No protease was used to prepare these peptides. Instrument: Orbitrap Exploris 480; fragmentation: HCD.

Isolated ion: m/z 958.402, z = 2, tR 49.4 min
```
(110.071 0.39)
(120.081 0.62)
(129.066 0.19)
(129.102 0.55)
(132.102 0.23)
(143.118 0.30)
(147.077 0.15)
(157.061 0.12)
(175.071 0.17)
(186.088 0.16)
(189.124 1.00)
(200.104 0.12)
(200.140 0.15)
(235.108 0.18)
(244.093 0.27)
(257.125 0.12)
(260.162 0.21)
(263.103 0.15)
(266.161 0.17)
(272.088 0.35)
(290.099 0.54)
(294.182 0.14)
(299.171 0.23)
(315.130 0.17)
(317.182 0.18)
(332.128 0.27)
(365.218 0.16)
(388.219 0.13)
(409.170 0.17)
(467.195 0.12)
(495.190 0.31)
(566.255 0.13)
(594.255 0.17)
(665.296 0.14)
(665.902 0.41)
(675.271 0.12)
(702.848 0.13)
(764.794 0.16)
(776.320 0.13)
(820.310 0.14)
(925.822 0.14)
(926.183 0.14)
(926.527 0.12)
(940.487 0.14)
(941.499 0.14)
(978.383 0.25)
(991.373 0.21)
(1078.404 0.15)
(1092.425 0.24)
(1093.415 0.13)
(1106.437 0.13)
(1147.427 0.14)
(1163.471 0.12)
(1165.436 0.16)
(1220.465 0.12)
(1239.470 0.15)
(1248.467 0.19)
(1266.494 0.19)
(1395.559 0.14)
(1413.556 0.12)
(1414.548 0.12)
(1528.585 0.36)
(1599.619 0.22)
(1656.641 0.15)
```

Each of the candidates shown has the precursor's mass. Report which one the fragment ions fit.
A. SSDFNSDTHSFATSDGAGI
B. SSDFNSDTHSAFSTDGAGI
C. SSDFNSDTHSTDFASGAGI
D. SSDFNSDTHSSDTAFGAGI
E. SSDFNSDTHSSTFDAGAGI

E - SSDFNSDTHSSTFDAGAGI.

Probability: 99%
Matched peaks:
ion	m/z
immonium H	110.071
immonium F	120.081
internal AG	129.066
y1	132.102
a2	147.077
b2-H2O	157.061
b2	175.071
internal GAG	186.088
y2	189.124
internal AGA	200.104
internal DF-CO	235.108
internal DAG	244.093
internal AGAG	257.125
y3	260.162
internal DF	263.103
b3-H2O	272.088
b3	290.099
y4-H2O	299.171
internal DAGA	315.130
y4	317.182
y5	388.219
b14(2+)	764.794
b16-NH3(2+)	820.310
b9	991.373
b10	1078.404
b11-H2O	1147.427
b11	1165.436
b12-H2O	1248.467
b12	1266.494
b13	1413.556
b13+i	1414.548
b14	1528.585
b15	1599.619
b16	1656.641